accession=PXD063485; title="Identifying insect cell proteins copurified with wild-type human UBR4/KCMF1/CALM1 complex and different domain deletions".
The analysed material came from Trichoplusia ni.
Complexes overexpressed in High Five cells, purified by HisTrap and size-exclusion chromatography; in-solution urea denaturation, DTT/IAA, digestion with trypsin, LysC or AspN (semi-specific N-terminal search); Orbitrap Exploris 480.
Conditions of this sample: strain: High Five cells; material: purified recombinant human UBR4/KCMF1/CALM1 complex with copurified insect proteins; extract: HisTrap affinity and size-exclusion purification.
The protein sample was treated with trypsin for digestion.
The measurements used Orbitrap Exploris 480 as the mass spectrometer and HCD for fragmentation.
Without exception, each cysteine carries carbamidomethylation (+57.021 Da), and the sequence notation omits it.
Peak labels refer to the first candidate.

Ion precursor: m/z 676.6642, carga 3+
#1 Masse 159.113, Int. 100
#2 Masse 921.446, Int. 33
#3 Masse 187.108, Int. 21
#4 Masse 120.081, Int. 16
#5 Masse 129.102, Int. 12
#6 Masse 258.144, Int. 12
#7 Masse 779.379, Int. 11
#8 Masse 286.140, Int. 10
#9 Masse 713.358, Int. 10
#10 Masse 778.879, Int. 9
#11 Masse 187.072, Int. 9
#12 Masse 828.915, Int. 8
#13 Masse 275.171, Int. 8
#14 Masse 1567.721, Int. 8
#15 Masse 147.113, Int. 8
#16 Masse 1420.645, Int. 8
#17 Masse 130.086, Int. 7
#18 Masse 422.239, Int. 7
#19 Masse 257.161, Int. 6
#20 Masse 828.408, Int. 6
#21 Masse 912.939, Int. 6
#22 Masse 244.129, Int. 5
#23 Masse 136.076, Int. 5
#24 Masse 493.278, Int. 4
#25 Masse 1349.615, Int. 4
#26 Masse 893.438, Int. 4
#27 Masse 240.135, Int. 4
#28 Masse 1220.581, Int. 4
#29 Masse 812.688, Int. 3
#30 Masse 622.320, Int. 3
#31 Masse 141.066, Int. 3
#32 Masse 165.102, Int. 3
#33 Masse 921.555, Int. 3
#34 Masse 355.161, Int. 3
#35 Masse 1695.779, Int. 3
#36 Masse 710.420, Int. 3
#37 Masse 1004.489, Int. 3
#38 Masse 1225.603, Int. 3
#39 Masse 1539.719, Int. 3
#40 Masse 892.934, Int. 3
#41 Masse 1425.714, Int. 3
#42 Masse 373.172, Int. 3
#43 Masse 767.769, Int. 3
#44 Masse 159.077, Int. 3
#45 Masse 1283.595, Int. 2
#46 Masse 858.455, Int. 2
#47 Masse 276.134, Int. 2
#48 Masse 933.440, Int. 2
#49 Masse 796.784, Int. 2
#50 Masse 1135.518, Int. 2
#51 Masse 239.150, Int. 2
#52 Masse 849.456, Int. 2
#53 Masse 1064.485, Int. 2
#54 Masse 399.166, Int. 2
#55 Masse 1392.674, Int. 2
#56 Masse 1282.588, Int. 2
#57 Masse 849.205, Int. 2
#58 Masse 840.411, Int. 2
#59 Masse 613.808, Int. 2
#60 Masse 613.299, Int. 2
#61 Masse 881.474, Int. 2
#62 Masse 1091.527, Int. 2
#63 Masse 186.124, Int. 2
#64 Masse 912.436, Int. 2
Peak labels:
120.081: F immonium
129.102: y1-H2O
130.086: y1-NH3
147.113: y1
159.077: internal GE-CO
159.113: a2
187.072: internal GE
187.108: b2
244.129: b3
257.161: y2-H2O
258.144: y2-NH3
275.171: y2
276.134: internal FQ
286.140: internal VGE
355.161: b4-H2O
373.172: b4
422.239: y3
493.278: y4
613.299: y10++
622.320: y5
713.358: y12++
778.879: y13++
779.379: y13++ isotope
828.408: y14++
828.915: y14++ isotope
892.934: y15++
893.438: y15++ isotope
912.436: y16-H2O++
912.939: y16-NH3++
921.446: y16++
1225.603: y10
1425.714: y12
1539.719: y13-NH3
Proposed sequence: SVGEVMSIGRNFEEAFQK
Chance of being right: 99%
Intensity explained: 79%
Bonds covered: 11 of 17
Source protein: Beta-galactosidase (LOC113504558, A0A7E5WQU6)
Species: Trichoplusia ni
Neutral mass: 2026.971 Da